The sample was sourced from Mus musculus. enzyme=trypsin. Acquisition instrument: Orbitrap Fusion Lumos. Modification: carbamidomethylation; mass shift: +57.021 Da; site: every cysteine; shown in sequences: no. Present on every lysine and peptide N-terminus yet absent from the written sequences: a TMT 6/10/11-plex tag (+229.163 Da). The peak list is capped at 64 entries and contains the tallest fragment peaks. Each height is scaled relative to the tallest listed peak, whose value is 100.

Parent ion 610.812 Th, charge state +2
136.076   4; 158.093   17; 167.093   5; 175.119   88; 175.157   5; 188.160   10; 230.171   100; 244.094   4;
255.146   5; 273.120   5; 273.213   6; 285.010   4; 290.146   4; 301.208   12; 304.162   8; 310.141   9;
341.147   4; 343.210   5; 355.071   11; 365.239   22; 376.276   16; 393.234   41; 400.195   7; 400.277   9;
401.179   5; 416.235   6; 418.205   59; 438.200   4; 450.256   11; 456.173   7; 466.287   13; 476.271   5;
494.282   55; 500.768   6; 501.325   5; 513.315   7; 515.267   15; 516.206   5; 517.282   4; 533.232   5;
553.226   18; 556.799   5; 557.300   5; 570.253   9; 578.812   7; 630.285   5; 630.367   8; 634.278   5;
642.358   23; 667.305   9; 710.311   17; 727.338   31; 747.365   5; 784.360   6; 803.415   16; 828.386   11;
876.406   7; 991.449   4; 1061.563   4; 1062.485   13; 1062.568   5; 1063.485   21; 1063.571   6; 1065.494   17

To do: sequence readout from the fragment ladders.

Precursor: m/z 610.812; charge: 2+; neutral mass: 1219.609 Da.

Starting from water plus a proton (19.018), the y series reads from the C-terminus:
y1 175.119: +156.101 = R
y2 290.146: +115.027 = D
y3 418.205: +128.059 = Q
y4 533.232: +115.027 = D
y5 630.285: +97.053 = P
y6 727.338: +97.053 = P
y7 828.386: +101.048 = T
Beyond the last y ion, up to the whole peptide (MH+): 392.23 = Y with the terminal +229.16

From the N-terminus, the b series, with one proton (1.007) as its origin:
b1 393.234: +392.227 = Y with the terminal +229.16
b2 494.282: +101.048 = T
b? 803.415: +309.133 = unidentified residues
From the end of the b ladder to the whole peptide (MH+, less water): 399.19 = unidentified residues

Match: YTPPDQDR, calculated mass 1219.604 Da.

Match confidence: secure
Fragment assignments: imm. Y at 136.076 | y_1-NH3 at 158.093 | y_1 at 175.119 | tag ion at 230.171 | int(DQ) at 244.094 | y_2-NH3 at 273.120 | y_2 at 290.146 | int(PPD) at 310.141 | int(PDQ) at 341.147 | a_1 at 365.239 | b_1 at 393.234 | y_3-H2O at 400.195 | y_3-NH3 at 401.179 | y_3 at 418.205 | int(PPDQ) at 438.200 | int(PDQD) at 456.173 | a_2 at 466.287 | b_2-H2O at 476.271 | b_2 at 494.282 | y_4-NH3 at 516.206 | y_4 at 533.232 | int(PPDQD) at 553.226 | y_5 at 630.285 | y_6-NH3 at 710.311 | y_6 at 727.338 | b_5 at 803.415 | y_7 at 828.386